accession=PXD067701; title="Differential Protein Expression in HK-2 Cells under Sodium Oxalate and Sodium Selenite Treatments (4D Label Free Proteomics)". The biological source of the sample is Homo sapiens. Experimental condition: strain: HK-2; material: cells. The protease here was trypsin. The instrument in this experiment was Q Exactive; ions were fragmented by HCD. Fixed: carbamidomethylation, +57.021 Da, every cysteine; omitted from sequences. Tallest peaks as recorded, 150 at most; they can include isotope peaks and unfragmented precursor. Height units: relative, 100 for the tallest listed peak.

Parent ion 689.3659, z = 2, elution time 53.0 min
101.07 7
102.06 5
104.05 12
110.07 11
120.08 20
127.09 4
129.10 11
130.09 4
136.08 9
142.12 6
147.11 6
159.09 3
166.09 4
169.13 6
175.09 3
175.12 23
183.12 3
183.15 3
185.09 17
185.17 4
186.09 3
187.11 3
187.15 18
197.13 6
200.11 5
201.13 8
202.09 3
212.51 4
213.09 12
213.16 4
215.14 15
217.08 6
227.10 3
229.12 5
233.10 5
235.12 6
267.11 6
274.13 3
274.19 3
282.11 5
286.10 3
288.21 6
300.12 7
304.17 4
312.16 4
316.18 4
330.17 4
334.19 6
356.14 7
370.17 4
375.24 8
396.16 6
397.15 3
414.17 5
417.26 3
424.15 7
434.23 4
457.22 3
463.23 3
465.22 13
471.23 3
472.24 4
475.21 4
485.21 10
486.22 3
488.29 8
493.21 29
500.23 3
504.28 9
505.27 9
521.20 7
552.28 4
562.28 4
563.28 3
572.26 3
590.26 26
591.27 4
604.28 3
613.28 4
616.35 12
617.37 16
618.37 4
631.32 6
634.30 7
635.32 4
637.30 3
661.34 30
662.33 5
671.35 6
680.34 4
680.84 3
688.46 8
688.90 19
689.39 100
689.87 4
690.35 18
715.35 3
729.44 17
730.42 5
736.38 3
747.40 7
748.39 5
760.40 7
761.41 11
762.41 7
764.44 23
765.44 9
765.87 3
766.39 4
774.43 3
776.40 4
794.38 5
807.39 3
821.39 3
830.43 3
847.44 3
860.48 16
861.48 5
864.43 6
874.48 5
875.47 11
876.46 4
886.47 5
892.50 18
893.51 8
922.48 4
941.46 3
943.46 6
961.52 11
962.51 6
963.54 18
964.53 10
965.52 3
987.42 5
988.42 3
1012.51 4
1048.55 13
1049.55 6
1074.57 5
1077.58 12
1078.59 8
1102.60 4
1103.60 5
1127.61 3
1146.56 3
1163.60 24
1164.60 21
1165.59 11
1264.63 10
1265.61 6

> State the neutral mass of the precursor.
1376.717 Da, found by subtracting 1.00728 from the m/z and multiplying the difference by 2.

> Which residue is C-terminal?
Arginine, written R.

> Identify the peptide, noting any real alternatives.
#1 ITDSTMLQAIER [high, 99%]

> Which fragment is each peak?
101.07 (imm. Q), 102.06 (imm. E), 104.05 (imm. M), 175.12 (y1), 187.15 (a2), 197.13 (b2-H2O), 215.14 (b2), 304.17 (y2), 312.16 (b3-H2O), 330.17 (b3), 488.29 (y4), 500.23 (b5-H2O), 616.35 (y5), 729.44 (y6), 860.48 (y7), 861.48 (y7 isotope), 943.46 (b9-H2O), 961.52 (y8), 1048.55 (y9), 1049.55 (y9 isotope), 1074.57 (b10), 1146.56 (y10-NH3), 1163.60 (y10), 1164.60 (y10 isotope), 1165.59 (y10 2nd isotope), 1264.63 (y11)

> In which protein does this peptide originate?
Coatomer subunit gamma-1 (COPG1, Q9Y678), residues 131 to 142.

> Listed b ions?
b2, b3 and b10.

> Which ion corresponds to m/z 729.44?
mz=729.44; ion=y6; description=the last 6 residues (LQAIER), charge 1+

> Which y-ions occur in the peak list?
y1, y2, y4, y5, y6, y7, y8, y9, y10 and y11.